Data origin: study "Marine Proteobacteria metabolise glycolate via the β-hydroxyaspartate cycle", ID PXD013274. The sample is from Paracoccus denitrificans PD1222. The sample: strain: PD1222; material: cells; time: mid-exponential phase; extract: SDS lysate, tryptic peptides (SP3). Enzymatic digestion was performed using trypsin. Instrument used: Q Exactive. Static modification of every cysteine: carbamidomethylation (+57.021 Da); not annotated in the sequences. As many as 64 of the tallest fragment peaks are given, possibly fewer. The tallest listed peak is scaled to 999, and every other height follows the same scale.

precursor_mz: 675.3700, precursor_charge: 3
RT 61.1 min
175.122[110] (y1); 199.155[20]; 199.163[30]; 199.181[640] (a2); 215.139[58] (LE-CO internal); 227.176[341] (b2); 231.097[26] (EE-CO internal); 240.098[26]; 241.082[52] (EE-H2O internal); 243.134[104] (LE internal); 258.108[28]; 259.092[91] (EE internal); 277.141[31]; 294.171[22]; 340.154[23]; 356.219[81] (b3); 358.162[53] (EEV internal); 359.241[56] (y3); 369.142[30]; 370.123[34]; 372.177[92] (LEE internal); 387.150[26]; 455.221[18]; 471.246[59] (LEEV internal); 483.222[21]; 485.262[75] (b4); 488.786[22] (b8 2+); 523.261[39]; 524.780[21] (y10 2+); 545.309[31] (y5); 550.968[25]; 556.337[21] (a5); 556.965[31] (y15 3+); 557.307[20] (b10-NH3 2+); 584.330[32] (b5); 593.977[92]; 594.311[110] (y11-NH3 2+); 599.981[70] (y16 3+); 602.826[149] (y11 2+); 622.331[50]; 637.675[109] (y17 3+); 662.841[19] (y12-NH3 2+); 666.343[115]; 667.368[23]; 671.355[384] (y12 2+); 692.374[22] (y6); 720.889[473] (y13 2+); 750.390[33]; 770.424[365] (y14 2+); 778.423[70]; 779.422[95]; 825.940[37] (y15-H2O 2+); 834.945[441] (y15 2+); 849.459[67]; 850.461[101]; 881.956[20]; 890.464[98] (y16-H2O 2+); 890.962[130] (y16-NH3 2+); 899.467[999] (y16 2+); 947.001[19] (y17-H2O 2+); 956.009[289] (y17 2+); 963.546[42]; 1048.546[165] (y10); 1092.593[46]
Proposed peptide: ILEEVVHRPGTTFGELAR (prob. 99%)
PTMs: none
Molecular formula: C90H146N26O27
Precursor mass error: +1.5 ppm
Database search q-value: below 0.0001
Stretches of unproven order: P9-T12, G14-E15, L16-A17